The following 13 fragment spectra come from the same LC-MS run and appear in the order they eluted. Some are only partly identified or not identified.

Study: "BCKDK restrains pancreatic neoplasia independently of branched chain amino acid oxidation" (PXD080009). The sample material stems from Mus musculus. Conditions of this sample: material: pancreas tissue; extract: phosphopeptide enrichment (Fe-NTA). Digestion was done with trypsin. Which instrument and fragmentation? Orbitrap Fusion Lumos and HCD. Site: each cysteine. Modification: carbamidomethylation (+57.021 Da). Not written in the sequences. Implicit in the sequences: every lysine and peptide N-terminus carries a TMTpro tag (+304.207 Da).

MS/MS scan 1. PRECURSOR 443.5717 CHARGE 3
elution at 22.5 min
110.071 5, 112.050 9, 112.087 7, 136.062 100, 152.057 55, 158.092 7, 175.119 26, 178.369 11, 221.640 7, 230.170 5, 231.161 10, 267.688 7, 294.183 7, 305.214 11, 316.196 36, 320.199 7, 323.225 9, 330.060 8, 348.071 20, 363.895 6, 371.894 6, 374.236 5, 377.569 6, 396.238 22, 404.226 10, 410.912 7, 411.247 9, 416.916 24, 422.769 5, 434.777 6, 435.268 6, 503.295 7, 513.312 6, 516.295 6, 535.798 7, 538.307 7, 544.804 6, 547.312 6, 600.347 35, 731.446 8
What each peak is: y_1 +R = 175.119, y_3 +QT = 404.226, y_4 +V = 503.295, y_5 +P = 600.347, b_1²⁺ +R = 231.161, y_1-NH3 = 158.092, b_3-H3PO4²⁺ = 316.196, parent-H3PO4³⁺ = 410.912, immonium R-NH3 = 112.087, whole tag = 305.214, parent-H3PO4³⁺ 13C = 411.247
Best hit: RTS[+79.9663]PVQTR
Est. probability: 0.95
Alternatives: none close
Share of listed intensity explained: 30%

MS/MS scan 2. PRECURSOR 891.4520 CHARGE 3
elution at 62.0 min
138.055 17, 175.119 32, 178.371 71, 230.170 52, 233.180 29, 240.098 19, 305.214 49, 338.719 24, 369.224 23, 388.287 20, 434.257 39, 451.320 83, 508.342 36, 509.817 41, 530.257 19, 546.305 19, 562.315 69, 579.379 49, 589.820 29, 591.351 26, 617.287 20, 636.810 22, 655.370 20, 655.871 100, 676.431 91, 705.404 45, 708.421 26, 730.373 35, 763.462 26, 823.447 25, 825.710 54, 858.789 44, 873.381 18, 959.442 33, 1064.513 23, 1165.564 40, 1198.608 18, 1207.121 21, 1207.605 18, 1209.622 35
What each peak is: y_1 +K = 451.320, y_2 +G = 508.342, y_3 +A = 579.379, y_4 +E = 708.421, y_5 +D = 823.447, b_4²⁺ = 509.817, b_5²⁺ +Y = 591.351, b_6²⁺ +E = 655.871, b_7²⁺ +V = 705.404, y_8-H3PO4 = 1064.513, y_9-H3PO4 = 1165.564, parent-H3PO4³⁺ = 858.789, whole tag = 305.214
Best hit: SKGHYEVTGS[+79.9663]DDEAGK
Est. probability: 0.95
Alternatives: none close
Share of listed intensity explained: 40%

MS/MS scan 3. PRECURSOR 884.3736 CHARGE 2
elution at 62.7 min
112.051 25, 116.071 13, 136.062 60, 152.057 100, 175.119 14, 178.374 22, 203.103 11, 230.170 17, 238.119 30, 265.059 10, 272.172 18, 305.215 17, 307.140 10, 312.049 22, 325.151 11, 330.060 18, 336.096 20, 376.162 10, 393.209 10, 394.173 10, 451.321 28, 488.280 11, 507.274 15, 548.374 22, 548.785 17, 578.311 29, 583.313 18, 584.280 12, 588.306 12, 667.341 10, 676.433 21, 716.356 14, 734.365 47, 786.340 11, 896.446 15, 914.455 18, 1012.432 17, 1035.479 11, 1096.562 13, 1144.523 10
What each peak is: y_1 +P = 116.071, y_2 +S = 203.103, b_2 +SD = 507.274, b_3 +A = 578.311, b_5-H3PO4 = 734.365, b_7-H2O = 1012.432, whole tag = 305.215
Best hit: SDASS[+79.9663]PTIS[+79.9663]PASSP
Est. probability: 0.40
Alternatives: SDAS[+79.9663]SPTIS[+79.9663]PASSP 0.15; SDASS[+79.9663]PTISPASS[+79.9663]P 0.10; SDASS[+79.9663]PTISPAS[+79.9663]SP 0.05; anything else 0.30

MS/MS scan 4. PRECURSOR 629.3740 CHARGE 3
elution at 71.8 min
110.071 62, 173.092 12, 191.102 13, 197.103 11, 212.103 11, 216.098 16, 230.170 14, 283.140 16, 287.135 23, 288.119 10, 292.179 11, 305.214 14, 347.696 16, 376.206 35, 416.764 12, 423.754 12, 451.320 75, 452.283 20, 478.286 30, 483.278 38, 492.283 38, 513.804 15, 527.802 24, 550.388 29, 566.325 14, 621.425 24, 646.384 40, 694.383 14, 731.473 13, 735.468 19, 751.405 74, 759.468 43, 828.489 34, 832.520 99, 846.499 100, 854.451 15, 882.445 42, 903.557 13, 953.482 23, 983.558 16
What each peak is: y_1 +K = 451.320, y_2 +V = 550.388, y_3 +A = 621.425, y_4 +N = 735.468, y_5 +P = 832.520, y_5²⁺ = 416.764, y_6 +A = 903.557, y_6²⁺ = 452.283, b_4 = 646.384, b_5 +I = 759.468, b_6 +S = 846.499, b_7 +H = 983.558, b_7²⁺ = 492.283, b_8²⁺ +A = 527.802, b_6-H2O = 828.489, b_7-H2O²⁺ = 483.278, a_5 = 731.473, int. PN = 212.103, int. APN = 283.140, immonium H = 110.071, whole tag = 305.214
Best hit: NLGGISHAPNAVK
Est. probability: 0.99
Alternatives: none close
Share of listed intensity explained: 65%

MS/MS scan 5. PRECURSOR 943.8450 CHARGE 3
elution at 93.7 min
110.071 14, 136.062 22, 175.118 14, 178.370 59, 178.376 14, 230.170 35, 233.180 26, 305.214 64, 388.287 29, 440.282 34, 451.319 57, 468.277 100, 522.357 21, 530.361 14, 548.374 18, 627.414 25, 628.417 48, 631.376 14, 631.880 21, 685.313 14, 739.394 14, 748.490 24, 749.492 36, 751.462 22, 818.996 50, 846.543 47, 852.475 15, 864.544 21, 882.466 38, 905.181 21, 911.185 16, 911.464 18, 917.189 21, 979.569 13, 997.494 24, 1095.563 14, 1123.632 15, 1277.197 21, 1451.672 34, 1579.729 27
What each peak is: y_1 +K = 451.319, y_2 +A = 522.357, y_4 +TQ = 751.462, y_5 +L = 864.544, y_6 +D = 979.569, y_9²⁺ +PQK = 818.996, b_1 +Y = 468.277, b_4 +PSS = 739.394, b_5 +I = 852.475, y_5-H2O = 846.543, b_8-H3PO4 = 1095.563, a_1 = 440.282, parent-H3PO4³⁺ = 911.185, whole tag = 305.214
Best hit: YPSSISSS[+79.9663]PQKDLTQAK
Est. probability: 0.65
Alternatives: YPSSISS[+79.9663]SPQKDLTQAK 0.15; YPSSIS[+79.9663]SSPQKDLTQAK 0.15

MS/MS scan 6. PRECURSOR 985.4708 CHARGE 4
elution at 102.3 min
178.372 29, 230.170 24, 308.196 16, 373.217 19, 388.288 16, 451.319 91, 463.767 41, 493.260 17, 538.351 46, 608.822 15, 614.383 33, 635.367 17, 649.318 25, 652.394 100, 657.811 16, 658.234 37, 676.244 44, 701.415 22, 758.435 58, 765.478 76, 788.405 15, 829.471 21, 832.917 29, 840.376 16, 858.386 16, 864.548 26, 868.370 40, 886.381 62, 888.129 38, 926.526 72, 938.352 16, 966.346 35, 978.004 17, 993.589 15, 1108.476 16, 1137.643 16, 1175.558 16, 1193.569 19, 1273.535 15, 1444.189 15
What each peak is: y_1 +K = 451.319, y_2 +Y = 614.383, y_3 +S = 701.415, y_4 +G = 758.435, y_5 +A = 829.471, y_6 +P = 926.526, y_6²⁺ = 463.767, b_8²⁺ = 657.811, b_4-H3PO4²⁺ = 373.217, b_8-H3PO4²⁺ = 608.822
Best hit: TRNS[+79.9663]GIWDSPELDRNPAEEASSSEPAGSYK
Est. probability: 0.55
Alternatives: T[+79.9663]RNSGIWDSPELDRNPAEEASSSEPAGSYK 0.30

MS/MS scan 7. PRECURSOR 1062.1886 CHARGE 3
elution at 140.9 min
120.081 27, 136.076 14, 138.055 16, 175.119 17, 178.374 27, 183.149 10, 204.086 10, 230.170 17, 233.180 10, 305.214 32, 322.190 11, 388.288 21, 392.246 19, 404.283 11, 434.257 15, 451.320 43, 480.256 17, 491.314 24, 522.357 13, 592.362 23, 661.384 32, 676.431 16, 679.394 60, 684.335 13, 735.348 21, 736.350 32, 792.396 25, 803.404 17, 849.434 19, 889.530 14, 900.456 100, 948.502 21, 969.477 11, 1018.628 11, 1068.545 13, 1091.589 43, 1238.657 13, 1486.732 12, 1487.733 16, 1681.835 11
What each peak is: y_1 +R = 175.119, y_4 +AFS = 480.256, y_7 +PPE = 803.404, y_8 +P = 900.456, b_1 +S = 392.246, b_2 +V = 491.314, b_3 +T = 592.362, b_4 +S = 679.394, b_6 +PI = 889.530, b_8 +SD = 1091.589, b_9 +F = 1238.657, y_9-H3PO4 = 969.477, y_10-H3PO4 = 1068.545, y_14-H3PO4 = 1486.732, y_15-H3PO4²⁺ = 792.396, b_4-H2O = 661.384, immonium F = 120.081, immonium Y = 136.076, whole tag = 305.214, y_14-H3PO4 13C = 1487.733
Best hit: SVTSPISDFPAPPPYSAVS[+79.9663]PPPEAFSR
Est. probability: 0.99
Alternatives: none close
Share of listed intensity explained: 60%

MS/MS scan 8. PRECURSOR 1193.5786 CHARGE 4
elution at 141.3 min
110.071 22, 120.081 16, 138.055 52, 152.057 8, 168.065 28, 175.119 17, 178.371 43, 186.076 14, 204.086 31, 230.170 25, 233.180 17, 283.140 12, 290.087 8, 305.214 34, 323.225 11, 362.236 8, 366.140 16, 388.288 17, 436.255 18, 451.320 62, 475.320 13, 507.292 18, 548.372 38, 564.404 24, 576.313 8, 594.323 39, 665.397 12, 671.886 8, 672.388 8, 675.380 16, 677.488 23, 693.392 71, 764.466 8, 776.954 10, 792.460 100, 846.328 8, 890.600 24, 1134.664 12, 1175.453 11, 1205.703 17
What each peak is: y_1 +K = 451.320, y_2 +L = 564.404, y_3 +L = 677.488, y_6 +GGV = 890.600, y_8 +ED = 1134.664, y_9 +A = 1205.703, y_10²⁺ +H = 671.886, y_12²⁺ +PI = 776.954, b_1 +M = 436.255, b_2 +A = 507.292, b_3 +S = 594.323, b_4 +V = 693.392, b_5 +V = 792.460, b_3-H2O = 576.313, b_4-H2O = 675.380, a_4 = 665.397, a_5 = 764.466, int. PGQ = 283.140, immonium H = 110.071, immonium F = 120.081, whole tag = 305.214, y_10²⁺ 13C = 672.388
Best hit: MASVVPGQFDDADS[+79.9663]S[+79.9663]DSENKELQPIHAEDGGVLLK
Est. probability: 0.30
Alternatives: MASVVPGQFDDADS[+79.9663]SDS[+79.9663]ENKELQPIHAEDGGVLLK 0.30; MASVVPGQFDDADSS[+79.9663]DS[+79.9663]ENKELQPIHAEDGGVLLK 0.30

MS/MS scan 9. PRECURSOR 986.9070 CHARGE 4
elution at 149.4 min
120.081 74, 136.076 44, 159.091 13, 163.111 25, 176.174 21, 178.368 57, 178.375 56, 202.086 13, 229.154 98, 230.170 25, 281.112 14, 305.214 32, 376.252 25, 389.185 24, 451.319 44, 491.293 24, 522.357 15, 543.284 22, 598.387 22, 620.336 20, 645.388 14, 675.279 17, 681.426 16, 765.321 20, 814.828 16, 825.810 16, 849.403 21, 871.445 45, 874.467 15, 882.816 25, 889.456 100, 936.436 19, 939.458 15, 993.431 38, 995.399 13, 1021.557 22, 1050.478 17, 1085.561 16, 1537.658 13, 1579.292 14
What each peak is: y_1 +K = 451.319, y_2 +F = 598.387, y_4 +EM[+15.9949] = 874.467, y_6 +PN = 1085.561, y_6²⁺ = 543.284, b_1 +W = 491.293, b_2 +E = 620.336, b_5 +GGD = 849.403, b_6 +S = 936.436, b_7 +N = 1050.478, y_3-CH4SO = 681.426, y_6-CH4SO = 1021.557, immonium F = 120.081, immonium Y = 136.076, immonium W = 159.091, whole tag = 305.214
Best hit: WEGGDSNS[+79.9663]DDYDLESDMSNGWDPNEM[+15.9949]FK
Est. probability: 0.60
Alternatives: WEGGDSNSDDYDLES[+79.9663]DMSNGWDPNEM[+15.9949]FK 0.10; WEGGDSNSDDYDLESDMS[+79.9663]NGWDPNEM[+15.9949]FK 0.10; WEGGDSNSDDY[+79.9663]DLESDMSNGWDPNEM[+15.9949]FK 0.05

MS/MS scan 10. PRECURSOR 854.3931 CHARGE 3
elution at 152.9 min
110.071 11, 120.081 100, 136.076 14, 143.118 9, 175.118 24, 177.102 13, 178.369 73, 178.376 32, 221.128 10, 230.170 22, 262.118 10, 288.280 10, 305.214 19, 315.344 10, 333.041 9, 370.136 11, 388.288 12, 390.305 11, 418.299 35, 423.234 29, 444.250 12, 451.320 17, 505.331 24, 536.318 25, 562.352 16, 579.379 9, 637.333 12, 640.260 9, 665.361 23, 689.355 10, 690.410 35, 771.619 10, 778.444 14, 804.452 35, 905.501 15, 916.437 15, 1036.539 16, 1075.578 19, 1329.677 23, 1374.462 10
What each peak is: y_1 +R = 175.118, y_3 +TF = 423.234, y_4 +I = 536.318, y_5 +E = 665.361, y_6 +L = 778.444, b_1 +L = 418.299, b_2 +S = 505.331, b_3 +G = 562.352, b_4 +Q = 690.410, b_5 +N = 804.452, b_6 +T = 905.501, b_7 +M = 1036.539, y_9-H3PO4 = 1075.578, a_1 = 390.305, immonium F = 120.081, whole tag = 305.214
Best hit: LSGQNTMGS[+79.9663]QDS[+79.9663]LLEITFR
Est. probability: 0.95
Alternatives: none close
Share of listed intensity explained: 54%

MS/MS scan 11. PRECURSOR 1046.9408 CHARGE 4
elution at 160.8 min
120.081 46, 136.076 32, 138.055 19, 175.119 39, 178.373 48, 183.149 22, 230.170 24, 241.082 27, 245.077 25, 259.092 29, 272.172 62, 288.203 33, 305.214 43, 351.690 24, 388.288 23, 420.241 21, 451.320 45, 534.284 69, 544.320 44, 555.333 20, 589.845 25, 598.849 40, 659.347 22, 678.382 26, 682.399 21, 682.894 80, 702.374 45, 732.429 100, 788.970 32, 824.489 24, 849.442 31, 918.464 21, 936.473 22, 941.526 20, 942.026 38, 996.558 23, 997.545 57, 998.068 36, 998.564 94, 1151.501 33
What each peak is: y_1 +R = 175.119, y_2 +L = 288.203, b_7 = 1151.501, immonium F = 120.081, whole tag = 305.214
Best hit: SQEDEEEIS[+79.9663]TS[+79.9663]PGVSEFVSDAFDTCSLNQEDLR
Est. probability: 0.15
Alternatives: SQEDEEEISTS[+79.9663]PGVSEFVS[+79.9663]DAFDTCSLNQEDLR 0.05; SQEDEEEISTS[+79.9663]PGVS[+79.9663]EFVSDAFDTCSLNQEDLR 0.05; anything else 0.75

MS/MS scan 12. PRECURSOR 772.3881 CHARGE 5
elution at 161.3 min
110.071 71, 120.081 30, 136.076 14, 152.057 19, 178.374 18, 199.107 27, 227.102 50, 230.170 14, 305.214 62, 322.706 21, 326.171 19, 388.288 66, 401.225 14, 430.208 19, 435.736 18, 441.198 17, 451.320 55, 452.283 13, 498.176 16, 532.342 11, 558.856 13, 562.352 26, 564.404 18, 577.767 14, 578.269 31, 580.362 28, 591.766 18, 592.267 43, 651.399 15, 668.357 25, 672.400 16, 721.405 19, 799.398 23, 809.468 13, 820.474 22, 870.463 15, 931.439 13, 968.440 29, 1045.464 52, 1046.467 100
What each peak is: y_1 +K = 451.320, y_2 +E = 580.362, y_3 +A = 651.399, y_5 +GT = 809.468, b_3 +LGG = 532.342, y_2-H2O = 562.352, b_5-H3PO4 = 672.400, b_7-H2O = 968.440, int. PGFQ = 430.208, immonium F = 120.081, whole tag = 305.214
Best hit: LGGS[+79.9663]AESLIPGFQPTQGDAFTTPSFSAGTAEK
Est. probability: 0.55
Alternatives: anything else 0.45

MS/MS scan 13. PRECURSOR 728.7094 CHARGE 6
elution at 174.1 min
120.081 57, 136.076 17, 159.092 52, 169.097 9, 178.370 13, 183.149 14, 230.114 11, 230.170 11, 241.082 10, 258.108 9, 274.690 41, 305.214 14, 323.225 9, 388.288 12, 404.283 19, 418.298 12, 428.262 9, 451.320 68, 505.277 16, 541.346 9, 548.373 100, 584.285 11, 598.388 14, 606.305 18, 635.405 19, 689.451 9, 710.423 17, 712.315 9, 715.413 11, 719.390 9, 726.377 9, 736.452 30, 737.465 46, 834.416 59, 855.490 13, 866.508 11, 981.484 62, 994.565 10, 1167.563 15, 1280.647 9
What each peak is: y_1 +K = 451.320, y_2 +P = 548.373, y_2²⁺ = 274.690, y_3 +S = 635.405, y_4 +T = 736.452, b_3 +GED = 606.305, b_4 +L = 719.390, b_5 +D = 834.416, b_6 +F = 981.484, b_7 +W = 1167.563, b_8 +L = 1280.647, int. PA = 169.097, int. PPPAAA = 505.277, immonium F = 120.081, immonium W = 159.092, whole tag = 305.214
Best hit: GEDLDFWLSTTPPPAAAPIPAPSTEELAAS[+79.9663]TITSPK
Est. probability: 0.40
Alternatives: GEDLDFWLSTTPPPAAAPIPAPSTEELAAST[+79.9663]ITSPK 0.25; GEDLDFWLSTT[+79.9663]PPPAAAPIPAPSTEELAASTITSPK 0.10; GEDLDFWLS[+79.9663]TTPPPAAAPIPAPSTEELAASTITSPK 0.05; anything else 0.20